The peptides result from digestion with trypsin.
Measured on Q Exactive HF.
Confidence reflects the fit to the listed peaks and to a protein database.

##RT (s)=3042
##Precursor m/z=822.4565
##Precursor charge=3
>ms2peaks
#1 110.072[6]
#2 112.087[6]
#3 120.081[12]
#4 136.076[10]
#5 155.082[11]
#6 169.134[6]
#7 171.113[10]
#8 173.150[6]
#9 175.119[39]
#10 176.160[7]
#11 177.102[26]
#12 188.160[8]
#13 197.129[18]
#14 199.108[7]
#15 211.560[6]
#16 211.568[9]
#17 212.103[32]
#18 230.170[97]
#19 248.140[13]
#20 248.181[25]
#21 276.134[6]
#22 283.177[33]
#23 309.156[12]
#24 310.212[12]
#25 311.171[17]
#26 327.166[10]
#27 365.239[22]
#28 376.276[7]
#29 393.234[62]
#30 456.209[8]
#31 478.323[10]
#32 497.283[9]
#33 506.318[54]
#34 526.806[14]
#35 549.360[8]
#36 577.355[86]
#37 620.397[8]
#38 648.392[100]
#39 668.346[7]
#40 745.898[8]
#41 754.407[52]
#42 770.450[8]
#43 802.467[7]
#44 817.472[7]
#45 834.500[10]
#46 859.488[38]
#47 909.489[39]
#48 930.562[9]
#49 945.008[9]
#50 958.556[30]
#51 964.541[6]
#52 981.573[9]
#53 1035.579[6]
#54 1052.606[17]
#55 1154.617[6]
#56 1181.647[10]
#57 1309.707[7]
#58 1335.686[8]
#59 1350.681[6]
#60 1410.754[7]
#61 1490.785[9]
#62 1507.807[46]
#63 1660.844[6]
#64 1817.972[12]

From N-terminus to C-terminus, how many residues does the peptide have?
The peptide is 19 residues long.

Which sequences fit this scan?
[TMT6plex]-YLAAPGGVPTQEAFSQSK[TMT6plex]R (99%)

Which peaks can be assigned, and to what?
imm(R-17) = 112.09, imm(F) = 120.08, imm(Y) = 136.08, int PG = 155.08, int VP-28 = 169.13, int PT-28 = 171.11, y1 = 175.12, int VP = 197.13, int PT = 199.11, int PGG = 212.10, intact tag = 230.17, int PTQ-18 = 309.16, int PGGV = 311.17, int PTQ = 327.17, a1 = 365.24, b1 = 393.23, int PTQE = 456.21, a2 = 478.32, b2 = 506.32, y7^2 = 526.81, a3 = 549.36, b3 = 577.36, a4 = 620.40, b4 = 648.39, y11-17^2 = 745.90, y11^2 = 754.41, b6 = 802.47, y5-17 = 817.47, y5 = 834.50, b7 = 859.49, y15^2 = 909.49, a8 = 930.56, y16^2 = 945.01, b8 = 958.56, y6-17 = 964.54, y6 = 981.57, y7-17 = 1035.58, y7 = 1052.61, y8 = 1181.65, y9 = 1309.71, y10 = 1410.75, y11-17 = 1490.79, y11 = 1507.81, y15 = 1817.97

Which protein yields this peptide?
Dihydroxy-acid dehydratase (ilvD, Q31QL1), residues 379 to 397.

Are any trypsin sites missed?
Missed after K18; count 1.

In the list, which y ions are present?
y1, y5, y6, y7, y8, y9, y10, y11, y15 and y16.